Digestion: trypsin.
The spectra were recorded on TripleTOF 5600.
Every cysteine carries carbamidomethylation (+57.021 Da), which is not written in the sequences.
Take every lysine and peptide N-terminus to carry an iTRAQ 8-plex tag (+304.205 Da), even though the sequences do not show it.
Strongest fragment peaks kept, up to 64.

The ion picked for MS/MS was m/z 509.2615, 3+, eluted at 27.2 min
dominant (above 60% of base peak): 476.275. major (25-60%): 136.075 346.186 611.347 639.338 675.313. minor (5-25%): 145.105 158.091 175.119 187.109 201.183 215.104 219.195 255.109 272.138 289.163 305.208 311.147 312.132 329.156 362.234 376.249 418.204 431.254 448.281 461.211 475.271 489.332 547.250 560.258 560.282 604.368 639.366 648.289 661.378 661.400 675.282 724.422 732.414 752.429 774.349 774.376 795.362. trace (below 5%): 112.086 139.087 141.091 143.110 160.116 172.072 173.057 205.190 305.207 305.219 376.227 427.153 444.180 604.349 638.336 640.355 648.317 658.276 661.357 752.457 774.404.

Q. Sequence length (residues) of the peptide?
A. The peptide is 11 residues long.

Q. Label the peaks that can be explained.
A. 175.119 y1 +R; 289.163 y2 +N; 346.186 y3 +G; 461.211 y4 +D; 560.282 y5 +V; 675.313 y6 +D; 774.376 y7 +V; 362.234 b1 +G; 476.275 b2 +N; 639.338 b3 +Y; 752.429 b4 +L; 158.091 y1-NH3; 272.138 y2-NH3; 329.156 y3-NH3; 444.180 y4-NH3; 658.276 y6-NH3; 448.281 a2; 611.347 a3; 172.072 int GN; 173.057 int DG; 187.109 int VD-CO; 215.104 int VD; 376.227 int YLV; 112.086 immonium R-NH3; 136.075 immonium Y

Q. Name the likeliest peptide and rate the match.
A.
- GNYLVDVDGNR [99%]

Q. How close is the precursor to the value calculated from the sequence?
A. The calculated m/z is 509.2686, so the error is -13.9 ppm.